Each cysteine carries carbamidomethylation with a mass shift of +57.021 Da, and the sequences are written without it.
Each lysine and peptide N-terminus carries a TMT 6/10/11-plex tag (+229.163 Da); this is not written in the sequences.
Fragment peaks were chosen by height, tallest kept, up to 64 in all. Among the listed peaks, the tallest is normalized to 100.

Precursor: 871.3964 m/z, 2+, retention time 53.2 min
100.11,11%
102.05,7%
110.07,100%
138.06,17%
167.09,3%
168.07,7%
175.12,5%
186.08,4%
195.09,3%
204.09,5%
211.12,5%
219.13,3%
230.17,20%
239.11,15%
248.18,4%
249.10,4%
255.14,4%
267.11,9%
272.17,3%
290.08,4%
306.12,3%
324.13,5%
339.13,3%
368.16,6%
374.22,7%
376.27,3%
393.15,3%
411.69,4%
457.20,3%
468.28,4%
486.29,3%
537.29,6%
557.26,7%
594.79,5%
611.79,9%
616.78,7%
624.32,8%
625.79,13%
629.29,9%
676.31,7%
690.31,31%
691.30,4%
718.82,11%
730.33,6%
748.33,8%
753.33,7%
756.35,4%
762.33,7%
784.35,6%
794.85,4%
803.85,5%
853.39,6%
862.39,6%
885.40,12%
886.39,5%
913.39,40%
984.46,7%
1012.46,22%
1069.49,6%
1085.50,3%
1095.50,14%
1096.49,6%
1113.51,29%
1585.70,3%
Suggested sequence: GSYSCEVTHEGSTV
Match probability: 99%
Chemical formula: C69[13C]4H113N18[15N]O28S
Monoisotopic mass: 1740.7828 Da
Error: -2.6 ppm
Intensity explained: 72%
Bonds covered: 11 of 13
Residues whose order the peaks leave open: G1-S2, T13-V14
Peak annotations: 219.13 = y2 | 629.29 = y6 | 730.33 = y7 | 374.22 = b2 | 537.29 = b3 | 624.32 = b4 | 784.35 = b5 | 913.39 = b6 | 1012.46 = b7 | 1113.51 = b8 | 625.79 = b9²⁺ | 690.31 = b10²⁺ | 718.82 = b11²⁺ | 762.33 = b12²⁺ | 1095.50 = b8-H2O | 616.78 = b9-H2O²⁺ | 753.33 = b12-H2O²⁺ | 803.85 = b13-H2O²⁺ | 756.35 = a5 | 885.40 = a6 | 984.46 = a7 | 862.39 = prec-H2O²⁺ | 211.12 = internal TH-CO | 239.11 = internal TH | 249.10 = internal HE-H2O | 267.11 = internal HE | 306.12 = internal HEG-H2O | 324.13 = internal HEG | 368.16 = internal THE | 102.05 = immonium E | 110.07 = immonium H | 230.17 = tag ion

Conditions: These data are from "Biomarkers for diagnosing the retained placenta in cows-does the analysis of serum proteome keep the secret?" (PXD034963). Taxon: Bos taurus. Enzyme: trypsin. What were the spectra measured on? Q Exactive.